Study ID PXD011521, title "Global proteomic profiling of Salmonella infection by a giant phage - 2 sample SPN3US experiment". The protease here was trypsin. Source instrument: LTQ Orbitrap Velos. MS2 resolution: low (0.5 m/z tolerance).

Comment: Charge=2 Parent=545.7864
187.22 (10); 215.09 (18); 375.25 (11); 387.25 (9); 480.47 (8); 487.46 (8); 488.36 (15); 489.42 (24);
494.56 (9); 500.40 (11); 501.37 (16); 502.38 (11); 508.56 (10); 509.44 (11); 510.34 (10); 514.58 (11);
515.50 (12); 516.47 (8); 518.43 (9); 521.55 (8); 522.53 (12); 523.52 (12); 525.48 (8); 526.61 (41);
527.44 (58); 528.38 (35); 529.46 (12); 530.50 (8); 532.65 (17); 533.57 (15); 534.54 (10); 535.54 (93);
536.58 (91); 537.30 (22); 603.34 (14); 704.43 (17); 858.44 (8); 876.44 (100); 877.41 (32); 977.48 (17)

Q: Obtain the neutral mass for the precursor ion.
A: Neutral mass = 2 × (m/z − 1.00728) = 1089.558 Da.

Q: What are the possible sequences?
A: ITGDTDLTVR
Estimated probability: 99%

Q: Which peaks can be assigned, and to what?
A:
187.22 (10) [a2]; 215.09 (18) [b2]; 375.25 (11) [y3]; 387.25 (9) [b4]; 480.47 (8) [y9-H2O++]; 487.46 (8) [unknown]; 488.36 (15) [y4]; 489.42 (24) [y9++];
494.56 (9) [unknown]; 500.40 (11) [unknown]; 501.37 (16) [unknown]; 502.38 (11) [unknown]; 508.56 (10) [unknown]; 509.44 (11) [unknown]; 510.34 (10) [unknown]; 514.58 (11) [unknown];
515.50 (12) [unknown]; 516.47 (8) [unknown]; 518.43 (9) [unknown]; 521.55 (8) [unknown]; 522.53 (12) [unknown]; 523.52 (12) [unknown]; 525.48 (8) [unknown]; 526.61 (41) [unknown];
527.44 (58) [unknown]; 528.38 (35) [unknown]; 529.46 (12) [unknown]; 530.50 (8) [unknown]; 532.65 (17) [unknown]; 533.57 (15) [unknown]; 534.54 (10) [unknown]; 535.54 (93) [unknown];
536.58 (91) [unknown]; 537.30 (22) [unknown]; 603.34 (14) [y5]; 704.43 (17) [y6]; 858.44 (8) [y8-H2O]; 876.44 (100) [y8]; 877.41 (32) [y8 iso1]; 977.48 (17) [y9]

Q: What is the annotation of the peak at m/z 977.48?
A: Assignment for m/z 977.48: y9, i.e. the last 9 residues (TGDTDLTVR), charge 1+.

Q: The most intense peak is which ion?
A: The signal at m/z 876.44 corresponds to y8, namely the last 8 residues (GDTDLTVR), charge 1+.